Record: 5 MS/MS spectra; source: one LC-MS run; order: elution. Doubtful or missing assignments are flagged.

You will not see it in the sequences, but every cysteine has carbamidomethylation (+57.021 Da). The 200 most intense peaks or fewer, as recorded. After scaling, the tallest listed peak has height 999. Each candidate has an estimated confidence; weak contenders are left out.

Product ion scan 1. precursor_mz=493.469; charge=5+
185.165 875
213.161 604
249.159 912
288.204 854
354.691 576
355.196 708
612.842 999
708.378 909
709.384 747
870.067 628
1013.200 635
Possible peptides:
1) LAASLLDFKTLGEVEAPASFDIR - weak, 60%
Peak annotations: y(2) 288.204, y(6)^2 354.691, y(6) 708.378, y(6)+i 709.384

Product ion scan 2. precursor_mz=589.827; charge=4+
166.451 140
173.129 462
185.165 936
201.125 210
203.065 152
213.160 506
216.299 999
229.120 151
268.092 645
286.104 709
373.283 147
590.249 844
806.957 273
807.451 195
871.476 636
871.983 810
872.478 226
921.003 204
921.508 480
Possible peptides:
1) DSTVIVEGSGGKEAVANRVNLIK - weak, 60%
Peak annotations: b(2) 203.065, b(3)-H2O 286.104, y(3) 373.283, y(16)^2 806.957, y(17)^2 871.476, y(17)^2+i 871.983, y(17)^2+2i 872.478, y(18)^2 921.003

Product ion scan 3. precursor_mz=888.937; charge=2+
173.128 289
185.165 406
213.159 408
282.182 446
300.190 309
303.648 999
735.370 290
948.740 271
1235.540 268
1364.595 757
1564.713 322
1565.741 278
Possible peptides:
1) IVSIEDDNGVMQDTIK - strong, 90%
Molecular formula: C74H125N19O29S
Calculated mass: 1775.8611 Da
Explained intensity: 64%
Residues the ladder does not order: I1-V2, D6-V10, M11-K16
Peak annotations: a(2) 185.165, b(2) 213.159, b(3)-H2O 282.182, b(3) 300.190, y(6) 735.370, y(11) 1235.540, y(12) 1364.595, y(14) 1564.713

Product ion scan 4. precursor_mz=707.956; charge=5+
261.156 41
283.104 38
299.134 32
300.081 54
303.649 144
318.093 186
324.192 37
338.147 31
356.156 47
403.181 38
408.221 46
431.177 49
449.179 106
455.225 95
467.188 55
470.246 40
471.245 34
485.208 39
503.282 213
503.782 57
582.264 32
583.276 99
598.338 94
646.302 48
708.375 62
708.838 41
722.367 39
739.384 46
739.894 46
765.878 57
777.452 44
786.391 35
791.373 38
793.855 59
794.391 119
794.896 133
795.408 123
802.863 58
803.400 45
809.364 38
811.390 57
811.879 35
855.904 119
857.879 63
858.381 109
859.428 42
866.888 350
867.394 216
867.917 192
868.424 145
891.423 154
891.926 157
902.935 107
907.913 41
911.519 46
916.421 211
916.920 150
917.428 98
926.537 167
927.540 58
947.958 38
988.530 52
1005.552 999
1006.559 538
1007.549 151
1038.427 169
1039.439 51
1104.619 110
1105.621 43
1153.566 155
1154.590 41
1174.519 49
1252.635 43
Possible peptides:
1) DSDIKSYNDIAGHSTQVVQGNTTVPMLQKFNK - strong, 90%
Molecular formula: C152H243N43O52S
Calculated mass: 3534.7413 Da
Explained intensity: 59%
Residues the ladder does not order: D1-D3, K5-S6, N8-D9, I10-T15, V18-Q19, G20-T23, P25-M26, L27-K29, N31-K32
Peak annotations: y(2) 261.156, b(3)-H2O 300.081, b(3) 318.093, a(4) 403.181, y(3) 408.221, b(4) 431.177, y(8)^2 503.282, y(8)^2+i 503.782, internal PMLQK 598.338, b(6) 646.302, y(13)^2 739.384, y(6) 777.452, b(15)-H2O^2 793.855, y(14)-NH3^2 794.896, b(15)^2 802.863, b(7) 809.364, b(23)^3 811.390, b(16)-H2O^2 857.879, b(16)-NH3^2 858.381, b(16)^2 866.888, b(16)^2+i 867.394, b(17)-NH3^2 907.913, b(17)^2 916.421, b(17)^2+i 916.920, b(17)^2+2i 917.428, y(8)-NH3 988.530, y(8) 1005.552, y(8)+i 1006.559, b(9) 1038.427, b(9)+i 1039.439, y(9) 1104.619, y(9)+i 1105.621

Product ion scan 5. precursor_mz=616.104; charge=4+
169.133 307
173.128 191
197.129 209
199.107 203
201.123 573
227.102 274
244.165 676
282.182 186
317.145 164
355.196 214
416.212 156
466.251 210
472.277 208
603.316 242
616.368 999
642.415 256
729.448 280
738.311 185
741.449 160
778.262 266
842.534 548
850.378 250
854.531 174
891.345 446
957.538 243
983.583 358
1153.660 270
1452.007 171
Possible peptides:
1) AKVILESIEVPEPVIQLMVEPK - strong, 90%
Molecular formula: C113H193N25O33S
Calculated mass: 2460.3913 Da
Explained intensity: 32%
Residues the ladder does not order: A1-S7, V10-E12, P13-V14, I15-L17, V19-E20, P21-K22
Peak annotations: y(2) 244.165, b(3)-NH3 282.182, y(3)-H2O 355.196, y(4) 472.277, y(5) 603.316, b(7) 741.449, b(8) 854.531, y(8) 957.538, b(9) 983.583, y(10) 1153.660

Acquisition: Organism: Streptococcus mutans serotype C. Bligh and Dyer protein extraction, trypsin/Lys-C digestion, nanoLC on C18 with a 260 min gradient, Q Exactive HF Orbitrap, label-free, data-dependent acquisition. Sample conditions: material: cytoplasmic membrane; medium: Terleckyj defined medium; genotype: sfp deletion. Protein digestion was performed with trypsin. Data were collected on Q Exactive HF.